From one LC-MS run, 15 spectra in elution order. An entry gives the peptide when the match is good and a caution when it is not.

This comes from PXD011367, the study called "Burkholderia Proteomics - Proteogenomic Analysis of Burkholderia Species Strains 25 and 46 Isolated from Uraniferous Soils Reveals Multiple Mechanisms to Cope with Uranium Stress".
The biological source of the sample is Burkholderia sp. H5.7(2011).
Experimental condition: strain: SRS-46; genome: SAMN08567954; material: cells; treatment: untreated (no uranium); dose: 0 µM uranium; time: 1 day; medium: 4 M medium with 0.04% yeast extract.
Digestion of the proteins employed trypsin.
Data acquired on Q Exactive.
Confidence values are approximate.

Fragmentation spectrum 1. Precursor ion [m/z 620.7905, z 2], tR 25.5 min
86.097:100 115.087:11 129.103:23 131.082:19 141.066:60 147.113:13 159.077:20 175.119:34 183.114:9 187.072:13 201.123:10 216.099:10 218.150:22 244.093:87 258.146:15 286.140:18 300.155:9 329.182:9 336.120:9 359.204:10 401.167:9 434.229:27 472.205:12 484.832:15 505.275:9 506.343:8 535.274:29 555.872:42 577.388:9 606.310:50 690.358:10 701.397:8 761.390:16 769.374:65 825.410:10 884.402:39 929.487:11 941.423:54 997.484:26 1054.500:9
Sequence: (cam)-ADIDYATSEAK, doubtful / ADID(cam)YATSEAK, doubtful / AD(cam)IDYATSEAK, doubtful
Same sequence; the site is what is uncertain.
Fragment matches for the first candidate:
m/z 86.097: immonium L/I
m/z 129.103: y1-H2O+
m/z 147.113: y1+
m/z 201.123: y2-NH3+
m/z 216.099: a2+
m/z 218.150: y2+
m/z 244.093: b2+
m/z 329.182: a3+
m/z 434.229: y4+
m/z 472.205: b4+
m/z 535.274: y5+
m/z 606.310: y6+
m/z 769.374: y7+
m/z 884.402: y8+
m/z 997.484: y9+

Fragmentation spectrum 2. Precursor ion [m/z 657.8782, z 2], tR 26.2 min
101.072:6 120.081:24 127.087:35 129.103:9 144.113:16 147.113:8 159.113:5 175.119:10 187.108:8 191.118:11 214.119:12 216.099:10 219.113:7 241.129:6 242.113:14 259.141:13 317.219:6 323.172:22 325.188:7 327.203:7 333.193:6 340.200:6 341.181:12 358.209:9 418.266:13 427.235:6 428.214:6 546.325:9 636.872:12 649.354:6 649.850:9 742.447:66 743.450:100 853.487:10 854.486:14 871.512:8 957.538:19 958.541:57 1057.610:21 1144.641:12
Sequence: K(carb)SVSQPVQTGIK, leaning
Fragment matches:
m/z 101.072: immonium Q
m/z 129.103: y1-H2O+
m/z 144.113: a1+
m/z 147.113: y1+
m/z 241.129: b2-H2O+
m/z 242.113: b2-NH3+
m/z 259.141: b2+
m/z 317.219: y3+
m/z 325.188: internal-QPV
m/z 340.200: b3-H2O+
m/z 341.181: b3-NH3+
m/z 358.209: b3+
m/z 418.266: y4+
m/z 427.235: b4-H2O+
m/z 428.214: b4-NH3+
m/z 546.325: y5+
m/z 649.354: prec-NH3++
m/z 742.447: y7+
m/z 853.487: y8-NH3+
m/z 957.538: y9+

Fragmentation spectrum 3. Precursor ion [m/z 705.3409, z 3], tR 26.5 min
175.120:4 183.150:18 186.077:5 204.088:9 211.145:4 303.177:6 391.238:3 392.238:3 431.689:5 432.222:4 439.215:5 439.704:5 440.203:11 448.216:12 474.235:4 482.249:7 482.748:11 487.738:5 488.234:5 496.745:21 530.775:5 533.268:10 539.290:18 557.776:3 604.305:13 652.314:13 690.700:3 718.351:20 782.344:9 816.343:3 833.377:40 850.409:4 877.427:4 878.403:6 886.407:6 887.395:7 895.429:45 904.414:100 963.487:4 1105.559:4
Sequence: (cam)-LSAQGMGPSNPIADNATEAGR, tentative / LSAQGM(cam)GPSNPIADNATEAGR, doubtful
Same sequence; the site is what is uncertain.
Fragment matches for the first candidate:
m/z 175.120: y1+
m/z 183.150: internal-PI-CO
m/z 211.145: internal-PI
m/z 303.177: y3+
m/z 432.222: y4+
m/z 533.268: y5+
m/z 557.776: y11++
m/z 604.305: y6+
m/z 718.351: y7+
m/z 782.344: b8-NH3+
m/z 816.343: y8-NH3+
m/z 833.377: y8+
m/z 886.407: b9+
m/z 887.395: y9-NH3+
m/z 904.414: y9+

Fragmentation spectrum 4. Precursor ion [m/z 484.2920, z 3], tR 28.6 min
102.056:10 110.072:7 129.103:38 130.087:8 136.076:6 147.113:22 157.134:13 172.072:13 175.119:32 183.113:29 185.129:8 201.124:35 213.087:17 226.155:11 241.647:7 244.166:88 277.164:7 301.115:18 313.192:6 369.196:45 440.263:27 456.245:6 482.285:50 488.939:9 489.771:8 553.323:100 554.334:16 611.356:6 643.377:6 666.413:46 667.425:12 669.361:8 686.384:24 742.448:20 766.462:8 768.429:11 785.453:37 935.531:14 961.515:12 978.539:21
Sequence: KIK(carb)DTGVIALGHR, fairly confident
Modified residues: carbamylation on K3; Explained intensity: 41%
Fragment matches:
m/z 110.072: immonium H
m/z 157.134: internal-IA-CO
m/z 175.119: y1+
m/z 185.129: internal-IA
m/z 241.647: y4++
m/z 277.164: y5++
m/z 369.196: y3+
m/z 482.285: y4+
m/z 553.323: y5+
m/z 611.356: b5-H2O+
m/z 669.361: b6-NH3+
m/z 686.384: b6+
m/z 768.429: b7-NH3+
m/z 785.453: b7+

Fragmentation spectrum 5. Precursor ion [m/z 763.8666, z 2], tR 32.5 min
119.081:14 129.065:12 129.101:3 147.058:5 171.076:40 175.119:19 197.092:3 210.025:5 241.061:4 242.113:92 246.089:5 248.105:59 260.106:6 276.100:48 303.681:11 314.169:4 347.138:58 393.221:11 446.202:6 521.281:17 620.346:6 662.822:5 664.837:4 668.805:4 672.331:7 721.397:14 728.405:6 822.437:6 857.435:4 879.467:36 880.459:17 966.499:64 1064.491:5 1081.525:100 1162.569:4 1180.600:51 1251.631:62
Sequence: TC(pam)AVDSGTTVQAFR, leaning
Fragment matches:
m/z 175.119: y1+
m/z 246.089: internal-C(pam)A
m/z 248.105: a2+
m/z 276.100: b2+
m/z 347.138: b3+
m/z 393.221: y3+
m/z 446.202: b4+
m/z 521.281: y4+
m/z 620.346: y5+
m/z 721.397: y6+
m/z 879.467: y8+
m/z 966.499: y9+
m/z 1064.491: y10-NH3+
m/z 1081.525: y10+
m/z 1180.600: y11+
m/z 1251.631: y12+

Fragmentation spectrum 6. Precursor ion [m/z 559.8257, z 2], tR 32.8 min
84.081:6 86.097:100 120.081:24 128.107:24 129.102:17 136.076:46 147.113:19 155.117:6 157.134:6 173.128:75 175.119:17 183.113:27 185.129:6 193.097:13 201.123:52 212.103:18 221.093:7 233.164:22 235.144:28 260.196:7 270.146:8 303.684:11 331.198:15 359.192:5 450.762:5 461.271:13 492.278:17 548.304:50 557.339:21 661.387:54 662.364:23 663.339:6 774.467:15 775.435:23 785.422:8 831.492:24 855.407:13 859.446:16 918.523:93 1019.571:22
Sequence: VTSGLLSSNLK, confident
Modified residues: none; Explained intensity: 65%
Fragment matches:
m/z 84.081: immonium K-NH3
m/z 86.097: immonium L/I
m/z 129.102: y1-H2O+
m/z 147.113: y1+
m/z 173.128: a2+
m/z 183.113: b2-H2O+
m/z 201.123: b2+
m/z 260.196: y2+
m/z 270.146: b3-H2O+
m/z 331.198: y6++
m/z 359.192: internal-TSGL
m/z 450.762: y9-H2O++
m/z 461.271: y4+
m/z 548.304: y5+
m/z 661.387: y6+
m/z 774.467: y7+
m/z 831.492: y8+
m/z 859.446: b9+
m/z 918.523: y9+
m/z 1019.571: y10+

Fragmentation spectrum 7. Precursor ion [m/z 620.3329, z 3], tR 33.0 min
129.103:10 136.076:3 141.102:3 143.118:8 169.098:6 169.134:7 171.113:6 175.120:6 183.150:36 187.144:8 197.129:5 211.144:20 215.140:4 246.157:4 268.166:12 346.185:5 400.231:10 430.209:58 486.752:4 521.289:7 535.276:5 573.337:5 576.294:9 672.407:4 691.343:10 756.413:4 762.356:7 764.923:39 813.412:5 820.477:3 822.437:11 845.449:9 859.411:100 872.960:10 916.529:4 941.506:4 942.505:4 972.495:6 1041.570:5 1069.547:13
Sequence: ITDPLDRVVGTPGHPGAR picked at isotope +1, fairly confident
Modified residues: none; Explained intensity: 22%
Fragment matches:
m/z 175.120: y1+
m/z 187.144: a2+
m/z 197.129: b2-H2O+
m/z 215.140: b2+
m/z 246.157: y2+
m/z 346.185: y7++
m/z 400.231: y4+
m/z 756.413: y15-NH3++
m/z 764.923: y15++
m/z 822.437: y16++
m/z 872.960: y17++

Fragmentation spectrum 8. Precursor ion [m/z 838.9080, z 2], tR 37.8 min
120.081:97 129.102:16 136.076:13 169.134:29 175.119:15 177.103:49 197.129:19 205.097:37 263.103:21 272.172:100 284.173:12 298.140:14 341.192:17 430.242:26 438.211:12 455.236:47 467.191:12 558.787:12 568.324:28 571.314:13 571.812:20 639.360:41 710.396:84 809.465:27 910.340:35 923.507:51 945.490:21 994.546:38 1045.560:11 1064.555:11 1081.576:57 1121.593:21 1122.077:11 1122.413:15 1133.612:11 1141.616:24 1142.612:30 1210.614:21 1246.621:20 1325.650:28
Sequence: unidentified

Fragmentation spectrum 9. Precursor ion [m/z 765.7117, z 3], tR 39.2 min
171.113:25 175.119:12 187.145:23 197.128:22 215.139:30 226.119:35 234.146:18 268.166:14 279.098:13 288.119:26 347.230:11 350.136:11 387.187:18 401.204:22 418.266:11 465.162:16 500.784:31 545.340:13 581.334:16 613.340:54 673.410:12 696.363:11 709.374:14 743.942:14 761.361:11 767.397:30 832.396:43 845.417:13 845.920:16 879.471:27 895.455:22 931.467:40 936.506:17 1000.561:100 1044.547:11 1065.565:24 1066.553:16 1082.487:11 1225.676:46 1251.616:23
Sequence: VDGSSAHWNQFGLQADYALSK picked at isotope +1, fairly confident
Modified residues: none; Explained intensity: 16%
Fragment matches:
m/z 234.146: y2+
m/z 347.230: y3+
m/z 418.266: y4+
m/z 581.334: y5+
m/z 696.363: y6+
m/z 767.397: y7+
m/z 895.455: y8+
m/z 1065.565: y10+

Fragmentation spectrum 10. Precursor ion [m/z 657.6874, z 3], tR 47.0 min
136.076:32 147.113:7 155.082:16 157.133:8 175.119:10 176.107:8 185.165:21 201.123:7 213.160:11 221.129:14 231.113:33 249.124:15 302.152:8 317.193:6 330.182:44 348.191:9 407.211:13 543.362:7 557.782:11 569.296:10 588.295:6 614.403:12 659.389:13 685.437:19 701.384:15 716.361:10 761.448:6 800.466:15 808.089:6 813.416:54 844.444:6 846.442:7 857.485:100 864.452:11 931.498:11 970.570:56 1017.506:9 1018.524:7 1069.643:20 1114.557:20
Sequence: (fo)-WPDARFTVLGDAALIAAR, leaning / WPDARFT(fo)VLGDAALIAAR, doubtful
Same sequence; the site is what is uncertain.
Fragment matches for the first candidate:
m/z 175.119: y1+
m/z 185.165: internal-VL-CO
m/z 201.123: internal-TV
m/z 213.160: internal-VL
m/z 221.129: internal-FT-CO
m/z 231.113: internal-FT-H2O
m/z 249.124: internal-FT
m/z 317.193: y3+
m/z 330.182: internal-FTV-H2O
m/z 348.191: internal-FTV
m/z 543.362: y5+
m/z 557.782: b9++
m/z 614.403: y6+
m/z 659.389: y13++
m/z 685.437: y7+
m/z 800.466: y8+
m/z 857.485: y9+
m/z 970.570: y10+
m/z 1069.643: y11+
m/z 1114.557: b9+

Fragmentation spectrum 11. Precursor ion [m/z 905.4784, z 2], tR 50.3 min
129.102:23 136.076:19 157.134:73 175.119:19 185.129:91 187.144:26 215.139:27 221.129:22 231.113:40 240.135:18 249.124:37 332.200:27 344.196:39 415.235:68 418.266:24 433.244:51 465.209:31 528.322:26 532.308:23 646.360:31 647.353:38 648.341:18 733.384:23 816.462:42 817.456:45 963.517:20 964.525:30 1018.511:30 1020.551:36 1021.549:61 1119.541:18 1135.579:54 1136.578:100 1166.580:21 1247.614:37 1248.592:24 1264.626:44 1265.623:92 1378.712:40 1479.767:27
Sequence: AIFTLEN(deam)GFGINNGTLK, confident
Modified residues: deamidation on N7; Explained intensity: 54%
Fragment matches:
m/z 129.102: y1-H2O+
m/z 157.134: a2+
m/z 185.129: b2+
m/z 187.144: internal-TL-CO
m/z 215.139: internal-TL
m/z 221.129: internal-FT-CO
m/z 231.113: internal-FT-H2O
m/z 249.124: internal-FT
m/z 332.200: b3+
m/z 415.235: b4-H2O+
m/z 418.266: y4+
m/z 433.244: b4+
m/z 528.322: b5-H2O+
m/z 532.308: y5+
m/z 646.360: y6+
m/z 816.462: y8+
m/z 963.517: y9+
m/z 1020.551: y10+
m/z 1135.579: y11+
m/z 1247.614: y12-NH3+
m/z 1264.626: y12+

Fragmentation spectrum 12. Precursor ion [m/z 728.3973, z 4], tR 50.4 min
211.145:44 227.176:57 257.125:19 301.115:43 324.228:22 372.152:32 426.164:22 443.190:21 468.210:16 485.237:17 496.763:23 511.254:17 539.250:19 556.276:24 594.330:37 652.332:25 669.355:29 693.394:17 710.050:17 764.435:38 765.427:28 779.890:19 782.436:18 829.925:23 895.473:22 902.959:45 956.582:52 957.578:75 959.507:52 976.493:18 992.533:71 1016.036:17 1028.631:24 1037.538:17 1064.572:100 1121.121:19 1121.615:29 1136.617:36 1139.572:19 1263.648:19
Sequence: LIADNAALPIIFVTGHGDVPMAVSTMKK picked at isotope +1, fairly confident
Modified residues: none; Explained intensity: 64%
Fragment matches:
m/z 211.145: internal-LP
m/z 227.176: b2+
m/z 257.125: internal-NAA
m/z 301.115: internal-ADN
m/z 324.228: internal-LPI
m/z 372.152: internal-ADNA
m/z 496.763: y9++
m/z 594.330: y5+
m/z 652.332: b7-NH3+
m/z 669.355: b7+
m/z 693.394: y6+
m/z 710.050: y20+++
m/z 764.435: y7+
m/z 765.427: b8-NH3+
m/z 779.890: y15++
m/z 782.436: b8+
m/z 895.473: y8+
m/z 902.959: y17++
m/z 992.533: y9+
m/z 1016.036: y19++
m/z 1064.572: y20++
m/z 1121.121: y21++
m/z 1121.615: y21++ isotope
m/z 1263.648: y12+

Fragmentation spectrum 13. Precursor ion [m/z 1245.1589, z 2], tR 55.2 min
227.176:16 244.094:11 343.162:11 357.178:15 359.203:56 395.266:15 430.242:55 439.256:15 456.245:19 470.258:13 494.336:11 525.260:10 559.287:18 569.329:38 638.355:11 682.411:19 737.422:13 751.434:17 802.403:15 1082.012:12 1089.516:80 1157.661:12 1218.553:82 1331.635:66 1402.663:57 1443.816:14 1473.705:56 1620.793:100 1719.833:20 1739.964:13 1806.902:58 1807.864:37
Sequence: ILVDQLSVFAALEGTETAAEAPSR picked at isotope +1, confident
Modified residues: none; Explained intensity: 84%
Fragment matches:
m/z 227.176: b2+
m/z 244.094: internal-DQ
m/z 343.162: internal-VDQ
m/z 357.178: internal-DQL
m/z 359.203: y3+
m/z 430.242: y4+
m/z 456.245: internal-LVDQ
m/z 559.287: y5+
m/z 569.329: b5+
m/z 682.411: b6+
m/z 751.434: b7-H2O+
m/z 802.403: y8+
m/z 1082.012: y21++
m/z 1089.516: y11+
m/z 1157.661: b11+
m/z 1218.553: y12+
m/z 1331.635: y13+
m/z 1402.663: y14+
m/z 1473.705: y15+
m/z 1620.793: y16+
m/z 1719.833: y17+
m/z 1806.902: y18+

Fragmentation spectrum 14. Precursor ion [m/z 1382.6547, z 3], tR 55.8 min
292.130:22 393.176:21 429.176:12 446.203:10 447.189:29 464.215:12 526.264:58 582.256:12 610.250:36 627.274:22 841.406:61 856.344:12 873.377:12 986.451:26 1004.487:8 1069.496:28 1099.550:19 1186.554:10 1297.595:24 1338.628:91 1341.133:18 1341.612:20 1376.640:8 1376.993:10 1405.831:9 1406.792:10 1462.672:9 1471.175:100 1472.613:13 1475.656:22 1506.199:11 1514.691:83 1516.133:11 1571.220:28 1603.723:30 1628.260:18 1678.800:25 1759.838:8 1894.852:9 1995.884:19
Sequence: QYTAYYTLLSPYSPTTWLTGAYGAHPGDIDSLDTSYR picked at isotope +1, fairly confident
Modified residues: none; Explained intensity: 85%
Fragment matches:
m/z 292.130: b2+
m/z 393.176: b3+
m/z 446.203: b4-H2O+
m/z 447.189: b4-NH3+
m/z 464.215: b4+
m/z 526.264: y4+
m/z 610.250: b5-NH3+
m/z 627.274: b5+
m/z 841.406: y7+
m/z 873.377: b7-H2O+
m/z 986.451: b8-H2O+
m/z 1004.487: b8+
m/z 1069.496: y9+
m/z 1099.550: b9-H2O+
m/z 1186.554: b10-H2O+
m/z 1297.595: y24++
m/z 1338.628: y12+
m/z 1341.133: y25++
m/z 1376.640: prec-NH3+++
m/z 1462.672: y27-NH3++
m/z 1471.175: y27++
m/z 1475.656: y13+
m/z 1506.199: y28-NH3++
m/z 1514.691: y28++
m/z 1571.220: y29++
m/z 1603.723: y15+
m/z 1759.838: y32++
m/z 1894.852: y18+
m/z 1995.884: y19+

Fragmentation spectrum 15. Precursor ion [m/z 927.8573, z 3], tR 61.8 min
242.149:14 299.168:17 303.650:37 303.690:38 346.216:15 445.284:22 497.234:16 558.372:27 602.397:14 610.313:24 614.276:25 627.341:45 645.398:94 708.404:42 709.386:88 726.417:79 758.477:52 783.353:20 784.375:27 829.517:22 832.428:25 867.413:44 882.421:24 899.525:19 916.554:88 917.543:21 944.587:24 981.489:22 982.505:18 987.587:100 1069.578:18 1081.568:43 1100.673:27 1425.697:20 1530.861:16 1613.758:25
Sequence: QGNTLIVPSNLSDLGTAIASALSIVK(carb)R, tentative
Fragment matches:
m/z 346.216: y2+
m/z 445.284: y3+
m/z 497.234: b5-NH3+
m/z 558.372: y4+
m/z 610.313: b6-NH3+
m/z 614.276: internal-PSNLSD
m/z 627.341: b6+
m/z 645.398: y5+
m/z 708.404: b7-H2O+
m/z 709.386: b7-NH3+
m/z 726.417: b7+
m/z 758.477: y6+
m/z 829.517: y7+
m/z 899.525: y8-NH3+
m/z 916.554: y8+
m/z 987.587: y9+
m/z 1069.578: y21-NH3++
m/z 1100.673: y10+